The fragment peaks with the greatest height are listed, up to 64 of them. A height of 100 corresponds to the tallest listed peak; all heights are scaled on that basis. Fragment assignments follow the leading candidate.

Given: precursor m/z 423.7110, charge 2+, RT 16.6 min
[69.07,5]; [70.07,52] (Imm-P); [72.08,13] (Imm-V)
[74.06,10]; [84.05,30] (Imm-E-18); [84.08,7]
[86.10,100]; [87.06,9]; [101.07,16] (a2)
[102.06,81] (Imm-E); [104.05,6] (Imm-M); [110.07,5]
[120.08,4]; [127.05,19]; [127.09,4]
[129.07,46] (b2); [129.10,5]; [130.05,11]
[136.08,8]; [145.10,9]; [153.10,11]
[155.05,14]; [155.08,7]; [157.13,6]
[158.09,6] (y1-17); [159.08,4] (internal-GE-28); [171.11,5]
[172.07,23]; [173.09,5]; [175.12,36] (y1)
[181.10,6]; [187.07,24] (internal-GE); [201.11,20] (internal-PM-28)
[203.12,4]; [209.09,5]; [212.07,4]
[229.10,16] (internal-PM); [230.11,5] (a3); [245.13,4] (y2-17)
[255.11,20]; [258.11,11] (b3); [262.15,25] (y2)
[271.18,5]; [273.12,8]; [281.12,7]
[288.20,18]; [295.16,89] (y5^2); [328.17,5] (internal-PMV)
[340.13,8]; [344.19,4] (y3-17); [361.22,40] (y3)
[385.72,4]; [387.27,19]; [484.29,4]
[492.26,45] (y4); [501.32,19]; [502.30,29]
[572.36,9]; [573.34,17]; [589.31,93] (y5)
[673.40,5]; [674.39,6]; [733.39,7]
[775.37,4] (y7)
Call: AGEPMVSR (confident, 99%)
Formula: C34H59N11O12S
Theoretical neutral mass: 845.4065 Da
Precursor error: +1.1 ppm
Matched intensity: 59%
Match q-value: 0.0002
Source protein: Serine/threonine-protein phosphatase (FUG_LOCUS350182, A0A2H3FDA5)
Organism: Gibberella zeae
Stretches of unproven order: none
Likely also present: GNTANVIR (2+, m/z 422.73): b2 172.07, b3 273.12, y2 288.20, y3 387.27, y4 501.32, y6 673.40

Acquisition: This sample is of Fusarium graminearum origin. The study characterises heat shock-induced stress granule-like structures in the wheat pathogen Fusarium graminearum, using purification followed by RNA-seq and proteomics. Proteins in the stress granule-enriched fraction were compared with whole-cell lysate under heat shock to find putative stress granule components, such as the mRNA export factor FgYra1. Sample details: extract: stress granule-enriched fraction. Peptides were produced with trypsin as the protease. Acquisition was done on Q Exactive.